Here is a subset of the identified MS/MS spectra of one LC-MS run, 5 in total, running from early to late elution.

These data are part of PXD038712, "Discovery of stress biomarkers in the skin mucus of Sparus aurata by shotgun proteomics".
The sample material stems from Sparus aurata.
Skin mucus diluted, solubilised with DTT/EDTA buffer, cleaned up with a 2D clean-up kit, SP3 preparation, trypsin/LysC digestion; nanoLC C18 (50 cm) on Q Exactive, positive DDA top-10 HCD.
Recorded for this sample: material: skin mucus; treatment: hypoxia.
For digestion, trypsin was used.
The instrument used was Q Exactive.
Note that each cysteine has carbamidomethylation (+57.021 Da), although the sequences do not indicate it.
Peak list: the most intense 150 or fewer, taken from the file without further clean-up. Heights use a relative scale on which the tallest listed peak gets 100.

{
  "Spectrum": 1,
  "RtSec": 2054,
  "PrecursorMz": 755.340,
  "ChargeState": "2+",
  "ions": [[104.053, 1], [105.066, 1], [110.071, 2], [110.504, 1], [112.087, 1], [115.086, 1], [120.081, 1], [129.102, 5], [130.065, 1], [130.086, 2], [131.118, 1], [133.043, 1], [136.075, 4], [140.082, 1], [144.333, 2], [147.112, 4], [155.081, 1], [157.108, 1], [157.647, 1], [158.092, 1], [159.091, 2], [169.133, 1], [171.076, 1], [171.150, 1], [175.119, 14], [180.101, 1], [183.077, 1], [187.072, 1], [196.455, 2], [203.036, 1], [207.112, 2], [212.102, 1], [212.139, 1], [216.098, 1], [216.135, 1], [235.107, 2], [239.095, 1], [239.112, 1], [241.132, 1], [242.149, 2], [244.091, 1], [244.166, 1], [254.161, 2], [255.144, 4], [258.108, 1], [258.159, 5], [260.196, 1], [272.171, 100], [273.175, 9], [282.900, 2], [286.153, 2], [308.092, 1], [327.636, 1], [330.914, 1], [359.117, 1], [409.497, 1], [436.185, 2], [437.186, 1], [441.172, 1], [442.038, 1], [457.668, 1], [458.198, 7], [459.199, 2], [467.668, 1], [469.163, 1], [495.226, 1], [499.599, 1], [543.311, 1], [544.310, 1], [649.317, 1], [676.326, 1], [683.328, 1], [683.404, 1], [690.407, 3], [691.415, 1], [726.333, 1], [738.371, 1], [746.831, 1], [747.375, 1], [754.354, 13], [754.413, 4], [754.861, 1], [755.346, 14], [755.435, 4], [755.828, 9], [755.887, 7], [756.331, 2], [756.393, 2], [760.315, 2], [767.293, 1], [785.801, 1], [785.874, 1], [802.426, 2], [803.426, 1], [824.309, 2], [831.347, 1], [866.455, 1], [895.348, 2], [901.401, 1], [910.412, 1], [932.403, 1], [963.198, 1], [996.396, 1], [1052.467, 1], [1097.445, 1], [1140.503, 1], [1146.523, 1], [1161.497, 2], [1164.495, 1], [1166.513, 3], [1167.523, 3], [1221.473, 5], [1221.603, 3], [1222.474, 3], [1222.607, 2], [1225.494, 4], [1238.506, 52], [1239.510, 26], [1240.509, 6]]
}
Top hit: REGDIASCYADPR
Est. probability: 0.90
Modified residues: only the fixed ones | Source protein: UDP-glucose 4-epimerase (GALE, A0A671YU19) | Residues: 300-312 | Taxon: Sparus aurata | Residues the ladder does not order: R1-E2, G3-D4, I5-D11
What each peak is: R-NH3 immonium (112.087), C(cam) immonium (133.043), Y immonium (136.075), y1-H2O+ (157.108), y1-NH3+ (158.092), y1+ (175.119), internal EG (187.072), internal YA-CO (207.112), internal YA (235.107), y2-H2O+ (254.161), y2-NH3+ (255.144), y2+ (272.171), y2+ isotope (273.175), b2+ (286.153), b8-H2O++ (436.185), b4-NH3+ (441.172), b4+ (458.198), b4+ isotope (459.199), prec-NH3++ (746.831), b11-NH3+ (1221.473), b11-NH3+ isotope (1222.474), b11+ (1238.506), b11+ isotope (1239.510), b11+ 2nd isotope (1240.509)

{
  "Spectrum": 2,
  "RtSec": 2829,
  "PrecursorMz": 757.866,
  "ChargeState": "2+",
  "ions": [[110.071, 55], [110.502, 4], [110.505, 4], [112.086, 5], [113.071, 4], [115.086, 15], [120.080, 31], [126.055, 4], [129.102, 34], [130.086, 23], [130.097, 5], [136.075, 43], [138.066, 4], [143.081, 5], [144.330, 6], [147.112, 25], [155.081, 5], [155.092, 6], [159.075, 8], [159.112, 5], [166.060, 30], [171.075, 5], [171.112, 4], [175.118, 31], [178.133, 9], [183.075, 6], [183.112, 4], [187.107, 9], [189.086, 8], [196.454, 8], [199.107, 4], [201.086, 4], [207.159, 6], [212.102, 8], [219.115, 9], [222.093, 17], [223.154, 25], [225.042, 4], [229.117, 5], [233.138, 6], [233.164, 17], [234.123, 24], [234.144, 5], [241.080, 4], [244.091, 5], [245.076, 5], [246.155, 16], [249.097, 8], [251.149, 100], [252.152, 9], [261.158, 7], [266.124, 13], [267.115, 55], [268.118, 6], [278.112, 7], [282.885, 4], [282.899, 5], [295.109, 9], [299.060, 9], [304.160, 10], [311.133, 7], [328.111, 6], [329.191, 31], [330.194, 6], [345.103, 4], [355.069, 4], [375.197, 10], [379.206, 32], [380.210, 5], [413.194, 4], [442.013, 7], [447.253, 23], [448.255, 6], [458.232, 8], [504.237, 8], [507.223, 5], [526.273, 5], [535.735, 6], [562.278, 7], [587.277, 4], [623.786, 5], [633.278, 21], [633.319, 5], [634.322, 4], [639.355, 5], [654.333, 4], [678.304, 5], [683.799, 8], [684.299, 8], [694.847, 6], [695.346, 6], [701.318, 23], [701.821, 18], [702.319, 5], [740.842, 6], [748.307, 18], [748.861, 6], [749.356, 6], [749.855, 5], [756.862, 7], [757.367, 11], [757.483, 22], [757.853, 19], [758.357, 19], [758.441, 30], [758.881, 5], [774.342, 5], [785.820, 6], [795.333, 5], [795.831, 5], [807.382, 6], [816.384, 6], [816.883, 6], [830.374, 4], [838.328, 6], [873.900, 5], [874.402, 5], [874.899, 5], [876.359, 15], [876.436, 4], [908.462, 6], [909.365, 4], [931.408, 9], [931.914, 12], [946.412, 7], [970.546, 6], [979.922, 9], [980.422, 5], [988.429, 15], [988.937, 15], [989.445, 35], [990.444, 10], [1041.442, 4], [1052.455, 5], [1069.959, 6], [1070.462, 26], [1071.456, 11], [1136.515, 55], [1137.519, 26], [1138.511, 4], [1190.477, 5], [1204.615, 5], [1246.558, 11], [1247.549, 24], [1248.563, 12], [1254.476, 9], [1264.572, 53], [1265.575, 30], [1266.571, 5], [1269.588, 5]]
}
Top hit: LHQFLQDEEEAR
Est. probability: 0.99
Modified residues: none | Source protein: Tripartite motif containing 35-13 (A0A671XWG1) | Residues: 179-190 | Taxon: Sparus aurata | Residues the ladder does not order: none
What each peak is: H immonium (110.071), R-NH3 immonium (112.086), F immonium (120.080), y1+ (175.118), internal EA-H2O (183.075), internal EA (201.086), a2+ (223.154), b2-H2O+ (233.138), internal FL-CO (233.164), internal QD (244.091), internal DE (245.076), y2+ (246.155), b2+ (251.149), b2+ isotope (252.152), internal FL (261.158), internal HQ (266.124), y3+ (375.197), b3+ (379.206), b3+ isotope (380.210), y4+ (504.237), b4+ (526.273), y10-H2O++ (623.786), y5+ (633.278), b5+ (639.355), y11++ (701.318), y11++ isotope (701.821), y11++ 2nd isotope (702.319), y6+ (748.307), prec-H2O++ (748.861), y7+ (876.359), y8+ (989.445), y8+ isotope (990.444), y9+ (1136.515), y9+ isotope (1137.519), y10-H2O+ (1246.558), y10-NH3+ (1247.549), y10-NH3+ isotope (1248.563), y10+ (1264.572), y10+ isotope (1265.575), y10+ 2nd isotope (1266.571)

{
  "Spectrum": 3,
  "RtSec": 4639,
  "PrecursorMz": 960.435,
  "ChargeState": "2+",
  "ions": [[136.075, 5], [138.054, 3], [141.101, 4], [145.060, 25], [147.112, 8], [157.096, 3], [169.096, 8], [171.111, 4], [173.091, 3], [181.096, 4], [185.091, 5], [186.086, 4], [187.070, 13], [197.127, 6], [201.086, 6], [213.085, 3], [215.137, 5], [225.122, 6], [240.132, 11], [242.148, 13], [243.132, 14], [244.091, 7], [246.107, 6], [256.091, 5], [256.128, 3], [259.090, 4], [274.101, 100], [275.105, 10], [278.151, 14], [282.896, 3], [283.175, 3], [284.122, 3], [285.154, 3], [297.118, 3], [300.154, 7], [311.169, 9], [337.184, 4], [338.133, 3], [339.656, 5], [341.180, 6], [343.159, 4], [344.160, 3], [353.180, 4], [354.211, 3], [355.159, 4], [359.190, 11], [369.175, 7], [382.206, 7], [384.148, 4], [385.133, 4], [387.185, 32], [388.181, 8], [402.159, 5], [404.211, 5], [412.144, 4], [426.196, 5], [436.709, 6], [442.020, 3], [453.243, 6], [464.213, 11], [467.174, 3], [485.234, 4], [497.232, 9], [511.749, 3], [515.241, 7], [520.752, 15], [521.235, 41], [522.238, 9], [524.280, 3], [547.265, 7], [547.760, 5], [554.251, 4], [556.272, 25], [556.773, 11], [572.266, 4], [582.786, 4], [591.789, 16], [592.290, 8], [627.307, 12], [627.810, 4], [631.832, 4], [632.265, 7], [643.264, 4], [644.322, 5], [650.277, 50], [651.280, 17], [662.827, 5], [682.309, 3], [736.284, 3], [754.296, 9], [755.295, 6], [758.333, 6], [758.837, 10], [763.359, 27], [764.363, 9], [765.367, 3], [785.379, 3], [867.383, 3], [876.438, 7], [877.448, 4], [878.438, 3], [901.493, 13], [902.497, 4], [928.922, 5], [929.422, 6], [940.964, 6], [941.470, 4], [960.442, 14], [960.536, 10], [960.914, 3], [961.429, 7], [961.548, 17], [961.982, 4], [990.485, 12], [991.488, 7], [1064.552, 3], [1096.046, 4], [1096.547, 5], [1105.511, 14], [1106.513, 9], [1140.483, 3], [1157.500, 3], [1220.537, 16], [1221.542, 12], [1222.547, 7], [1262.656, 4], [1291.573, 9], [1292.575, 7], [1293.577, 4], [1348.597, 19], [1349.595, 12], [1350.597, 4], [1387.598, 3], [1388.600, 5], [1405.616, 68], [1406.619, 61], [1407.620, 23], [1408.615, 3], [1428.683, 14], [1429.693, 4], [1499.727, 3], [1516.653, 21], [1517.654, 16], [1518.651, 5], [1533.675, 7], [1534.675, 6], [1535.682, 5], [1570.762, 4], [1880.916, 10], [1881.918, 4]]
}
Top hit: SGELQGGADDNLIEGGEMK
Est. probability: 0.99
Modified residues: none | Source protein: Exocyst complex component Sec8 (EXOC4, A0A671Z1S1) | Residues: 474-492 | Taxon: Sparus aurata | Residues the ladder does not order: S1-G2, G16-E17
What each peak is: b2+ (145.060), y1+ (147.112), internal QG (186.086), internal GE (187.070), internal EL-CO (215.137), internal EL-H2O (225.122), internal LQ (242.148), internal EL (243.132), internal GAD (244.091), a3+ (246.107), b3-H2O+ (256.091), b3+ (274.101), b3+ isotope (275.105), y2+ (278.151), internal GEL (300.154), internal DNL (343.159), a4+ (359.190), b4-H2O+ (369.175), b4+ (387.185), y4+ (464.213), b5-H2O+ (497.232), b5+ (515.241), y5+ (521.235), y5+ isotope (522.238), b6-H2O+ (554.251), b6+ (572.266), y6-H2O+ (632.265), y6+ (650.277), y6+ isotope (651.280), b8-H2O+ (682.309), y15-H2O++ (758.333), y15-H2O++ isotope (758.837), y7+ (763.359), y7+ isotope (764.363), y7+ 2nd isotope (765.367), y8+ (876.438), y8+ isotope (877.448), y9+ (990.485), y9+ isotope (991.488), y10+ (1105.511), y10+ isotope (1106.513), b12-NH3+ (1140.483), b12+ (1157.500), y11+ (1220.537), y11+ isotope (1221.542), y11+ 2nd isotope (1222.547), y12+ (1291.573), y12+ isotope (1292.575), y12+ 2nd isotope (1293.577), y13+ (1348.597), y13+ isotope (1349.595), y13+ 2nd isotope (1350.597), y14-H2O+ (1387.598), y14-NH3+ (1388.600), y14+ (1405.616), y14+ isotope (1406.619), y14+ 2nd isotope (1407.620), y14+ 3rd isotope (1408.615), y15-NH3+ (1516.653), y15-NH3+ isotope (1517.654), y15-NH3+ 2nd isotope (1518.651), y15+ (1533.675), y15+ isotope (1534.675), y15+ 2nd isotope (1535.682)

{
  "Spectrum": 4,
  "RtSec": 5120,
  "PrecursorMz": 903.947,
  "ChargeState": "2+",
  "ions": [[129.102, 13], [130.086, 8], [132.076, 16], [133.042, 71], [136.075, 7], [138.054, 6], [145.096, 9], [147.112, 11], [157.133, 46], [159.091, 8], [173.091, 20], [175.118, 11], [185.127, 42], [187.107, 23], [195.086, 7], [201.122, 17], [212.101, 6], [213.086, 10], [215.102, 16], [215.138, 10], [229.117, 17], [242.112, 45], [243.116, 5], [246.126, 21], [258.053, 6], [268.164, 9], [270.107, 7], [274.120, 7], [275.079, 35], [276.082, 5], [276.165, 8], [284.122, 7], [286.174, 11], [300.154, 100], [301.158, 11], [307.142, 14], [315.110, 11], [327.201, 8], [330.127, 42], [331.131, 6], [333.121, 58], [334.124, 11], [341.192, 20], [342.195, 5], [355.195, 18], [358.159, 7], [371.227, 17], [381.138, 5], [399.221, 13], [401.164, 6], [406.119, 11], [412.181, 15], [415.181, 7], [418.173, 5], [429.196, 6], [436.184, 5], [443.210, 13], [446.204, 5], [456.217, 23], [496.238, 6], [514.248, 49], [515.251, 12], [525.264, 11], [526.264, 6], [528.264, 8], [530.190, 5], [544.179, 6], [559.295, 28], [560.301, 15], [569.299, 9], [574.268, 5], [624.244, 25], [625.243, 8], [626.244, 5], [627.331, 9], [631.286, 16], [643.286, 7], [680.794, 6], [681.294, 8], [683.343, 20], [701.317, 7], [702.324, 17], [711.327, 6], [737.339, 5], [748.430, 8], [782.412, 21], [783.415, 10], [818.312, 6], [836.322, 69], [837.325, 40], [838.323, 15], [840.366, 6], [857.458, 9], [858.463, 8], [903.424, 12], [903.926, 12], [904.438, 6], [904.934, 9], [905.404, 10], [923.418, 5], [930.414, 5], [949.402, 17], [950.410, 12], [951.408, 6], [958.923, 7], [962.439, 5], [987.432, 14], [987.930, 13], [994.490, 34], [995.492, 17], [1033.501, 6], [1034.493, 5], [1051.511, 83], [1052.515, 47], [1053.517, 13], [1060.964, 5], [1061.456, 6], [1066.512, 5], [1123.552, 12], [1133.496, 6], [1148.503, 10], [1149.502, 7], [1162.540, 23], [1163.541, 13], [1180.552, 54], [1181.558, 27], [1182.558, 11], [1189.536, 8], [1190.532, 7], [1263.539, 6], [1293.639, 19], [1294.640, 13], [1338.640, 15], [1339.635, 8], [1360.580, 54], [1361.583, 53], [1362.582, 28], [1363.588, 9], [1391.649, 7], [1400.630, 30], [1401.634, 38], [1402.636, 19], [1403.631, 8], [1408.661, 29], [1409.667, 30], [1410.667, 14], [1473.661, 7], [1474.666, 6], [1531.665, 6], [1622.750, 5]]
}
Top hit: AIDVDIEGPDVNIDGHK
Est. probability: 0.99
Modified residues: none | Source protein: AHNAK nucleoprotein (AHNAK, A0A671VWS5) | Taxon: Sparus aurata | Residues the ladder does not order: A1-I2, P9-D10, G15-H16
What each peak is: y1-H2O+ (129.102), y1-NH3+ (130.086), y1+ (147.112), a2+ (157.133), b2+ (185.127), internal GPD (270.107), internal EGP (284.122), b3+ (300.154), b3+ isotope (301.158), internal VNI (327.201), internal DVD (330.127), internal DVD isotope (331.131), y3+ (341.192), y3+ isotope (342.195), internal DIE (358.159), a4+ (371.227), b4+ (399.221), internal DIEG (415.181), internal IDVD (443.210), y4+ (456.217), b5-H2O+ (496.238), b5+ (514.248), b5+ isotope (515.251), y5+ (569.299), b6+ (627.331), y6+ (683.343), y7+ (782.412), y7+ isotope (783.415), y9+ (994.490), y9+ isotope (995.492), y10-H2O+ (1033.501), y10+ (1051.511), y10+ isotope (1052.515), y10+ 2nd isotope (1053.517), y11-H2O+ (1162.540), y11-H2O+ isotope (1163.541), y11+ (1180.552), y11+ isotope (1181.558), y11+ 2nd isotope (1182.558), y12+ (1293.639), y12+ isotope (1294.640), y13+ (1408.661), y13+ isotope (1409.667), y13+ 2nd isotope (1410.667), y15+ (1622.750)

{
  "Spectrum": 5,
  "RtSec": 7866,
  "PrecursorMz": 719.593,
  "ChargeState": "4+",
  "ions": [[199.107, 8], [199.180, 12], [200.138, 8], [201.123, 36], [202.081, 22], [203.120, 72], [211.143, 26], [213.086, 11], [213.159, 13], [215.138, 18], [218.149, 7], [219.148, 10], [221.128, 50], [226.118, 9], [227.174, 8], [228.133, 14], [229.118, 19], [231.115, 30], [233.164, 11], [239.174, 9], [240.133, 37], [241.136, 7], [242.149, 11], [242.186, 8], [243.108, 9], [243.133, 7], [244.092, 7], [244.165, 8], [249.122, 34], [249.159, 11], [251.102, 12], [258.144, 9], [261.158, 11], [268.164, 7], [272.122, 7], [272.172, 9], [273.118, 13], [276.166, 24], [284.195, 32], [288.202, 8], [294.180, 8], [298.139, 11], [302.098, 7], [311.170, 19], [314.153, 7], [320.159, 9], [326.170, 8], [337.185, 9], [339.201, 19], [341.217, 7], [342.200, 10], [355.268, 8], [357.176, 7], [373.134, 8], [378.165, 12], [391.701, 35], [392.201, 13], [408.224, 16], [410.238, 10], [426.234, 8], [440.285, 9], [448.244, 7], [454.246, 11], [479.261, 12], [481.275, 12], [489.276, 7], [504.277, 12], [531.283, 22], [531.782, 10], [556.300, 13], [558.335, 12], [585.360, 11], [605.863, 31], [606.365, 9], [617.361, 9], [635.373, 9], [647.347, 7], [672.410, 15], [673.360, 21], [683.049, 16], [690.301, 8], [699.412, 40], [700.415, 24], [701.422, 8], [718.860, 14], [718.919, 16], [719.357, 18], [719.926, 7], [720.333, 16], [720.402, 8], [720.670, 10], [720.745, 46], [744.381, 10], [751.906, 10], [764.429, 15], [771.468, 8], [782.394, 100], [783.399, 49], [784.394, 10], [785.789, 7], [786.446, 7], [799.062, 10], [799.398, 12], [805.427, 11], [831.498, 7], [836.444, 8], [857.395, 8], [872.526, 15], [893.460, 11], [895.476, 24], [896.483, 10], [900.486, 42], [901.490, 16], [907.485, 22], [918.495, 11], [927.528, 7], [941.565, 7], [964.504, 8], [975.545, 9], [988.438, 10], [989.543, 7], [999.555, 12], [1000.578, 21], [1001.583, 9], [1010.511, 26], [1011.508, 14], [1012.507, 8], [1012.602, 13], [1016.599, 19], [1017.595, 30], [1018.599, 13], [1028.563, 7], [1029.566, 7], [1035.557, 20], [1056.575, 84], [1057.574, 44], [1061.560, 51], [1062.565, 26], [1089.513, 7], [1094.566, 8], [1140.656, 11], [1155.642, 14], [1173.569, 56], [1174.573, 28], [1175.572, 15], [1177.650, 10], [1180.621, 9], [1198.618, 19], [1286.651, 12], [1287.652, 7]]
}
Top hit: VMADGEQKVEMENQIYDIPEHLMR
Est. probability: 0.90
Modified residues: none | Source protein: Hexokinase-2 (hk2, A0A671Y8X4) | Residues: 97-120 | Taxon: Sparus aurata | Residues the ladder does not order: V1-M2, A3-Q14, H21-L22, M23-R24
What each peak is: a2+ (203.120), y5+++ (229.118), b2+ (231.115), internal ADG (244.092), internal DGE (302.098), internal DIP (326.170), internal ADGE (373.134), y6++ (391.701), y6++ isotope (392.201), y7++ (448.244), y4+ (556.300), y6+ (782.394), y6+ isotope (783.399), b22+++ (857.395), y7+ (895.476), y7+ isotope (896.483), y8+ (1010.511), y8+ isotope (1011.508), y8+ 2nd isotope (1012.507), y9+ (1173.569), y9+ isotope (1174.573), y9+ 2nd isotope (1175.572), y10+ (1286.651), y10+ isotope (1287.652)